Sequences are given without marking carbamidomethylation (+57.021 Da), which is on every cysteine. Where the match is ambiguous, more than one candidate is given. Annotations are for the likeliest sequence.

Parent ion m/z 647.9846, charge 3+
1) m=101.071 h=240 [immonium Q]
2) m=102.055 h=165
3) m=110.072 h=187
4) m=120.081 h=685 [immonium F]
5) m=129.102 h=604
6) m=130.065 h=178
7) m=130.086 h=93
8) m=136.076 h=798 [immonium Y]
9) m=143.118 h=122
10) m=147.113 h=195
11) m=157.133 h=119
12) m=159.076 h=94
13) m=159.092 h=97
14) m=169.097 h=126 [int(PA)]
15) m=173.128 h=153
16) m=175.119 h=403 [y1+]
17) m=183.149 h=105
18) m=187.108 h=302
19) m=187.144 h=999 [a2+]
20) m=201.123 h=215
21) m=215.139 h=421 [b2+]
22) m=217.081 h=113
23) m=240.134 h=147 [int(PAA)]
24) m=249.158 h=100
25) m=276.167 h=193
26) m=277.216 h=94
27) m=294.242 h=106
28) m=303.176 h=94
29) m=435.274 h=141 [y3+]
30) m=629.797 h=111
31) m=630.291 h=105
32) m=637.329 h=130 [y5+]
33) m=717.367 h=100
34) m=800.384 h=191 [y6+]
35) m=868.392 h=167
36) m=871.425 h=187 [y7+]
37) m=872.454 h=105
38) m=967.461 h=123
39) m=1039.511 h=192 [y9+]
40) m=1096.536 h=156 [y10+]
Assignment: TIVADAM[Oxidation]QGPAAYSDLFR
Certainty: fairly high, 90%
Alternatives: n/a
Modified residues: oxidation on M7
Chemical formula: C85H132N22O28S
Calculated monoisotopic mass: 1940.9302 Da
Precursor mass error: +0.9 ppm
Bonds covered: 8 of 17
Source protein: E3 ubiquitin-protein ligase RNF213 (RNF213, Q63HN8)
Taxon: Homo sapiens
Neutral mass: 1940.932 Da

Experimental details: Origin (species): Homo sapiens. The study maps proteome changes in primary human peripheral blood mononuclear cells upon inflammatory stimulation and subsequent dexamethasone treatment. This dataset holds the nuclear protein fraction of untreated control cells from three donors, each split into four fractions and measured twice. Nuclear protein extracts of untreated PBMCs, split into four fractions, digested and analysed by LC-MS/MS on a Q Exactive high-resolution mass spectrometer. Experimental condition: material: peripheral blood mononuclear cells; treatment: untreated control; extract: nuclear proteins; method: Q Exactive LC-MS/MS. Proteolytic enzyme: trypsin. How were the ions fragmented? By HCD.